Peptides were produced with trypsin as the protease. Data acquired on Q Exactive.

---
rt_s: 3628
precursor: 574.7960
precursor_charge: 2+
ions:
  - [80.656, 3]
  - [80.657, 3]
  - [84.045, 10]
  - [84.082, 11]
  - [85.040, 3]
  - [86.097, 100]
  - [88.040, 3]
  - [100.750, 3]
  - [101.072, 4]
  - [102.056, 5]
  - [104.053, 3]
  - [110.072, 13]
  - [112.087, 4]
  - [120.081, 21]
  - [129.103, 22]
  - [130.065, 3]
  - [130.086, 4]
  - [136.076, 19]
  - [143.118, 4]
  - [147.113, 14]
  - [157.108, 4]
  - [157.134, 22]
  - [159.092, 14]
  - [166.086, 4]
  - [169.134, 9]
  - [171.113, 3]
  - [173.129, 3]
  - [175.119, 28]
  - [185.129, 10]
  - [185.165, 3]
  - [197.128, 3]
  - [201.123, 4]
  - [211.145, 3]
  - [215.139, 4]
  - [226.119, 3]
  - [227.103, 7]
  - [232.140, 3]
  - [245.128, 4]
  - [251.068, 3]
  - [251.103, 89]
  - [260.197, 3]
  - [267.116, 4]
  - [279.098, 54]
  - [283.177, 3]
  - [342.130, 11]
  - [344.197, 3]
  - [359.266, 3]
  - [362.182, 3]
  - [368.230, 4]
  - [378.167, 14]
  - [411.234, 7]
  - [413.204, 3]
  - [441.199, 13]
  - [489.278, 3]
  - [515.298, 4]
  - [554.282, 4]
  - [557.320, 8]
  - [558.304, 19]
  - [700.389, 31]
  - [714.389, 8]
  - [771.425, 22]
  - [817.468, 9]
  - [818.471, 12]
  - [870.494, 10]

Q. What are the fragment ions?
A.
84.045  immonium E-H2O
84.082  immonium K-NH3
86.097  immonium L/I
88.040  a1
102.056  immonium E
129.103  y1-H2O
130.086  y1-NH3
136.076  immonium Y
143.118  internal VA-CO
147.113  y1
171.113  internal VA
227.103  internal PE
251.103  a2
260.197  y2
279.098  b2
342.130  internal PED
359.266  y3
378.167  b3
441.199  internal PEDV
554.282  internal PEDVL
700.389  y6
771.425  y7
870.494  y8

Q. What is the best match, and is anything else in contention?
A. DYVAPEDVLK (99%)